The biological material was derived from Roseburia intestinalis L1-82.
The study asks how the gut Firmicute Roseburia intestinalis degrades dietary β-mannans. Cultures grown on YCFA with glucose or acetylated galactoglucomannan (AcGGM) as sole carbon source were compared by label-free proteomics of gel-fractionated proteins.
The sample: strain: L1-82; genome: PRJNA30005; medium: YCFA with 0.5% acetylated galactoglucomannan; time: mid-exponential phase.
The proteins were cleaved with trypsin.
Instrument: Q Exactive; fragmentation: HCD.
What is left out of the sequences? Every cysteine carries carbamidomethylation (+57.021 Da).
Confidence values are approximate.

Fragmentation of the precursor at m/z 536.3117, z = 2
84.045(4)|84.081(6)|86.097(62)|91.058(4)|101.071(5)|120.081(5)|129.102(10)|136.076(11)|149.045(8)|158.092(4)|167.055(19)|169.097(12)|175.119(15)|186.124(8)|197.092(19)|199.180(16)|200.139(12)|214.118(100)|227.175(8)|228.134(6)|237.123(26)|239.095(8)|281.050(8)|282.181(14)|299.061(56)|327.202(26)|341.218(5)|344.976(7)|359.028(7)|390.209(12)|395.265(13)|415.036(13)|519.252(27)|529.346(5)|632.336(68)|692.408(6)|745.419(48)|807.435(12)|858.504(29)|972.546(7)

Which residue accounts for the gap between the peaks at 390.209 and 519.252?
For a gap of 129.043, the match is glutamate (E), with residue mass 129.043.

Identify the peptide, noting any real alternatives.
* VNLLIENTR (99%)

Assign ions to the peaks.
84.045 immonium E-H2O | 86.097 immonium L/I | 158.092 y1-NH3 | 175.119 y1 | 186.124 a2 | 197.092 b2-NH3 | 199.180 internal LL-CO | 200.139 internal NL-CO | 214.118 b2 | 227.175 internal LL | 228.134 internal NL | 327.202 b3 | 341.218 internal NLL | 390.209 y3 | 519.252 y4 | 632.336 y5 | 745.419 y6 | 858.504 y7 | 972.546 y8

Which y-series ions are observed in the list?
y1, y3, y4, y5, y6, y7 and y8.

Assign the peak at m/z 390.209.
m/z 390.209 is labelled y3, which refers to the last 3 residues (NTR), charge 1+.